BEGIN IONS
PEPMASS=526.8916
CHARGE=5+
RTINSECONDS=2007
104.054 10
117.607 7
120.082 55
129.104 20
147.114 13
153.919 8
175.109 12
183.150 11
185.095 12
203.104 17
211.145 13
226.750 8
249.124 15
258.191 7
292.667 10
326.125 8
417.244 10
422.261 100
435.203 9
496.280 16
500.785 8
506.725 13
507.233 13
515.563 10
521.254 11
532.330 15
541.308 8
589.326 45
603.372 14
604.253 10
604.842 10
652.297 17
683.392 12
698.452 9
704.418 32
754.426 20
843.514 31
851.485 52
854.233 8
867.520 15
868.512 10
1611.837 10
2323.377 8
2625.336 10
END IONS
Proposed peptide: IRGEQVALMNLDIPDGLMNKFKK
Reliability: 90%
Lower-ranked matches: none
Mods: none | Formula: C116H196N32O33S2 | Calculated monoisotopic mass: 2629.4084 Da | Error: +5.0 ppm | Share of listed intensity explained: 28% | Cleavages seen: 6 of 22 | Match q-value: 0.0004 | Protein: Septum site-determining protein MinD (DEACI_0055, A0A8S0VVG4) | Taxon: Acididesulfobacillus acetoxydans | Neutral mass: 2629.422 Da | Residues the ladder does not order: I1-Q5, M9-I13, P14-K22
Peaks accounted for:
147.114,y1
589.326,y10^2
292.667,b5^2
683.392,b6
754.426,b7
867.520,b8
129.104,y1-18
604.842,b11-17^2
104.054,immonium M
120.082,immonium F

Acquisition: The sample material stems from Acididesulfobacillus acetoxydans. Sample details: strain: DSM 29876; material: cells; medium: anoxic basal medium with glycerol and yeast extract; time: mid-exponential phase; treatment: nitrate as electron acceptor (20 mM nitrate). Proteolytic enzyme: trypsin. The fragmentation method was HCD, and the measurements were made on Orbitrap Exploris 480.